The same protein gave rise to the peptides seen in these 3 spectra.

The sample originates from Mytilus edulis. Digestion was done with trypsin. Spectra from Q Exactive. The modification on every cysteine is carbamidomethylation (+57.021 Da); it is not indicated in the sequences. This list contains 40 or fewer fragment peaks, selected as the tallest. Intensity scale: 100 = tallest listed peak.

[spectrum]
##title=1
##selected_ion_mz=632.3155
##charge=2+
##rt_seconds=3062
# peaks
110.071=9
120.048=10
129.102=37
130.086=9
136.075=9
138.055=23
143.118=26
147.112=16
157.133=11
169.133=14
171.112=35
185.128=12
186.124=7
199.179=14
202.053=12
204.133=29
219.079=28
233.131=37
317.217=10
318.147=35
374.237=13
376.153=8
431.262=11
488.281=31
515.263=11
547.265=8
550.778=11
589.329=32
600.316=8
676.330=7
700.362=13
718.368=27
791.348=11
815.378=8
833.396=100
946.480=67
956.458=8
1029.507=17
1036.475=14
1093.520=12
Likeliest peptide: VAM[Oxidation]IDETGGGLGK
Conf.: very high
Labelled peaks:
- y9, 833.396
- y10, 946.480
- y1-H2O, 129.102
- b3, 318.147
- b2, 171.112
- y7, 589.329
- y6, 488.281
- y2, 204.133
- AM[Oxidation] internal, 219.079
- y8, 718.368
- a2, 143.118
- y1, 147.112
- y4, 374.237
- y8-H2O, 700.362
- y11, 1093.520
- y11-CH4SO 2+, 515.263
- y5, 431.262
- y3, 317.217
- y1-NH3, 130.086
- M[Oxidation]ID internal, 376.153
- parent-CH4SO 2+, 600.316
- y11 2+, 547.265
- y2-H2O, 186.124

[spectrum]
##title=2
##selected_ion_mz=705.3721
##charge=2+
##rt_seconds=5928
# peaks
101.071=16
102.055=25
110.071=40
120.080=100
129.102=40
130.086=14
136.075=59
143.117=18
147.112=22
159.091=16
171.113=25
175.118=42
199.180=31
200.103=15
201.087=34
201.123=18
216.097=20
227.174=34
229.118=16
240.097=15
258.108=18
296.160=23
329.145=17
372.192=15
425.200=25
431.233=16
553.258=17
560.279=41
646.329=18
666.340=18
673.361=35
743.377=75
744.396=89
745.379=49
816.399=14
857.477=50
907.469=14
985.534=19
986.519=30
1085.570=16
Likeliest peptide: [Gln->pyro-Glu]-QLAEQIALEQQR
Conf.: very high
Labelled peaks:
- y6, 744.396
- y7, 857.477
- y1, 175.118
- y4, 560.279
- y5, 673.361
- immonium E, 102.055
- b4, 425.200
- b3, 296.160
- y8, 985.534
- b6, 666.340
- b5, 553.258
- AEQ internal, 329.145
- y3, 431.233
- immonium Q, 101.071

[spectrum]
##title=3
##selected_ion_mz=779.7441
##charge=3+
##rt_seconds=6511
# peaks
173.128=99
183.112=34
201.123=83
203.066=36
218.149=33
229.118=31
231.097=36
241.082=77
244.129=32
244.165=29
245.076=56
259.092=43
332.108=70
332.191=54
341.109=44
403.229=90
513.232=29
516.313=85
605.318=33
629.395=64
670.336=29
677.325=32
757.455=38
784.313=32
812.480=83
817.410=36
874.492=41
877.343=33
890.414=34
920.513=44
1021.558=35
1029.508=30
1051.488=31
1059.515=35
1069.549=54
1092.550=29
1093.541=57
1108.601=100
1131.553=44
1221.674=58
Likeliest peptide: VTSDEVELDKLSTYQILANAK
Conf.: very high
Labelled peaks:
- y10, 1108.601
- a2, 173.128
- y4, 403.229
- y5, 516.313
- b2, 201.123
- SDE internal, 332.108
- y6, 629.395
- y11, 1221.674
- DE internal, 245.076
- y3, 332.191
- y8, 920.513
- y7, 757.455
- SD internal, 203.066
- y9, 1021.558
- b2-H2O, 183.112
- y2, 218.149
- DK internal, 244.129
- EV internal, 229.118

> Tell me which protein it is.
MICOS complex subunit MIC60 (MEDL_49631, A0A8S3TUH2).

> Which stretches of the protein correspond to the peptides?
QLAEQIALEQQR (373-384), VAMIDETGGGLGK (594-606), VTSDEVELDKLSTYQILANAK (625-645).

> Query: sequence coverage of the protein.
7%, that is 46 of 704 residues.